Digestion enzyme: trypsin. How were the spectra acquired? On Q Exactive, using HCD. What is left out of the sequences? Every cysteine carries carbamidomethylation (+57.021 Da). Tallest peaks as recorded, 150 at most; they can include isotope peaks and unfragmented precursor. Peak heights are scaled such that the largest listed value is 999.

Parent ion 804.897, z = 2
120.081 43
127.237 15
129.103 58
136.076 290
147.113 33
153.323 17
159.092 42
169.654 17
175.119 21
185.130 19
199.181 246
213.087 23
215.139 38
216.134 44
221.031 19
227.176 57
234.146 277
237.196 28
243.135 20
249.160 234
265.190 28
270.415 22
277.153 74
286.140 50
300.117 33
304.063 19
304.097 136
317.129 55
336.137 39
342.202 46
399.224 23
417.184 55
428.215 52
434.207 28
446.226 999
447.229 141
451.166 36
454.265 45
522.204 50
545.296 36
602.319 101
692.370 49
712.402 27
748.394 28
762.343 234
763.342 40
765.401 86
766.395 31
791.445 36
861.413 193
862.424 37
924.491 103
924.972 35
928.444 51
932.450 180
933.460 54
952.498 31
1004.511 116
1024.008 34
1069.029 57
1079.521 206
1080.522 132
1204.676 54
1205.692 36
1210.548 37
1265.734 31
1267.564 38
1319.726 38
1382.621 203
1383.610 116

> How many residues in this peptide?
Peptide length = 15 residues.

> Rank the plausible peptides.
ILDGMFAVCGVPDSK
Certainty: high

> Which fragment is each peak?
147.113 y1; 234.146 y2; 446.226 y4; 545.296 y5; 602.319 y6; 762.343 y7; 861.413 y8; 932.450 y9; 1079.521 y10; 1210.548 y11; 1267.564 y12; 1382.621 y13; 227.176 b2; 342.202 b3; 399.224 b4; 129.103 y1-18; 216.134 y2-18; 428.215 y4-18; 199.181 a2; 213.087 int(PD); 286.140 int(LDG); 300.117 int(PDS); 304.097 int(DGM); 317.129 int(VCG); 336.137 int(GMF); 417.184 int(LDGM); 451.166 int(DGMF); 120.081 imm(F); 447.229 y4 iso1; 763.342 y7 iso1; 933.460 y9 iso1; 1080.522 y10 iso1

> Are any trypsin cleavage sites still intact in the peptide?
Zero.